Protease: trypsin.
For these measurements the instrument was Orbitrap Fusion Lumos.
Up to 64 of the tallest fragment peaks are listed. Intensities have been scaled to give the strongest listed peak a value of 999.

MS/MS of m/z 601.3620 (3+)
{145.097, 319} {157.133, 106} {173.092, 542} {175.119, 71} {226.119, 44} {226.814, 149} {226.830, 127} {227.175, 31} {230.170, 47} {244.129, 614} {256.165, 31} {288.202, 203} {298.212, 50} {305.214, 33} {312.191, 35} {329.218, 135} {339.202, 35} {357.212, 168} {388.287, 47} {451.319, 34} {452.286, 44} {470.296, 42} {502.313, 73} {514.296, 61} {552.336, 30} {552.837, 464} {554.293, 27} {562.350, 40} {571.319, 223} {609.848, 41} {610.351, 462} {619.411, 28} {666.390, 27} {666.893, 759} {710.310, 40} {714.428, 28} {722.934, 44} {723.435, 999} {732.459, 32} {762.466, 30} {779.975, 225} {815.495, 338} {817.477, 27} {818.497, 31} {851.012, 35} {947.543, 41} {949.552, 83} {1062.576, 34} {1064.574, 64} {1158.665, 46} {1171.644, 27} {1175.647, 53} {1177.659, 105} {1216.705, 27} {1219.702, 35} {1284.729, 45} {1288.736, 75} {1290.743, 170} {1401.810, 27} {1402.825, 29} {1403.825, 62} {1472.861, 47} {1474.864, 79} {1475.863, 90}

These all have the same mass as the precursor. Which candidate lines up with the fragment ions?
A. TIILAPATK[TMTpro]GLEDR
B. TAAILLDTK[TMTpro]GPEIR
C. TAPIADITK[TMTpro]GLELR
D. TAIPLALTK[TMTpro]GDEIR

Pick B, TAAILLDTK[TMTpro]GPEIR. b and y ions with a match: 4 for A, 17 for B, 5 for C and 5 for D.

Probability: 0.99
Peak annotations: 145.097 is a2 | 173.092 is b2 | 175.119 is y1 | 226.119 is b3-H2O | 227.175 is internal-IL | 244.129 is b3 | 256.165 is internal-AAI | 288.202 is y2 | 298.212 is internal-AIL | 305.214 is cleaved tag | 329.218 is a4 | 339.202 is b4-H2O | 357.212 is b4 | 452.286 is b5-H2O | 470.296 is b5 | 502.313 is y6²⁺ | 514.296 is y4 | 552.837 is y7²⁺ | 554.293 is y5-NH3 | 571.319 is y5 | 610.351 is y8²⁺ | 666.893 is y9²⁺ | 714.428 is y10-H2O²⁺ | 723.435 is y10²⁺ | 762.466 is internal-LDTK[TMTpro] | 779.975 is y11²⁺ | 815.495 is y12²⁺ | 851.012 is y13²⁺ | 1219.702 is y8